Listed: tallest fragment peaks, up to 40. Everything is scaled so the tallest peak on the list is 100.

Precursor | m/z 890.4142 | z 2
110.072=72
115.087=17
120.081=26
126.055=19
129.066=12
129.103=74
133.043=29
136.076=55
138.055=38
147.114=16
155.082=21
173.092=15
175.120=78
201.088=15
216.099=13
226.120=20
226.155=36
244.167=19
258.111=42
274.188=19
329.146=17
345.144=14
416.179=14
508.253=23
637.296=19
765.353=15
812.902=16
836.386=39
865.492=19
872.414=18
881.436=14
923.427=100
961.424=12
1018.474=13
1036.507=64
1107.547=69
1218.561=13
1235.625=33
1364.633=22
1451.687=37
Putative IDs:
1. AEGASEQALSAQEGFER, 99%
PTMs: none | Chemical formula: C73H114N22O30 | Intensity explained: 53% | Bonds covered: 12 of 16 | Protein's organism: Homo sapiens | Neutral mass: 1778.814 Da | Cleavage: one end was not made by the enzyme
Ions assigned: 120.081 is imm. F, 129.066 is internal-GA, 173.092 is a2, 175.120 is y1, 201.088 is b2, 216.099 is internal-GAS, 258.111 is b3, 329.146 is b4, 345.144 is internal-SEQ, 416.179 is b5, 508.253 is y4, 637.296 is y5, 765.353 is y6, 836.386 is y7, 923.427 is y8, 1036.507 is y9, 1107.547 is y10, 1364.633 is y12, 1451.687 is y13

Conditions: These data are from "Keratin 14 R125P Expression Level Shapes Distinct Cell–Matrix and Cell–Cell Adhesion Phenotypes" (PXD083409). Species: Homo sapiens. Recorded for this sample: material: integrin adhesion complexes from keratinocytes; time: 72 h culture; extract: DTBP-crosslinked integrin adhesion complex isolation, in-gel trypsin digestion. The protease used was trypsin. Source instrument: Q Exactive HF.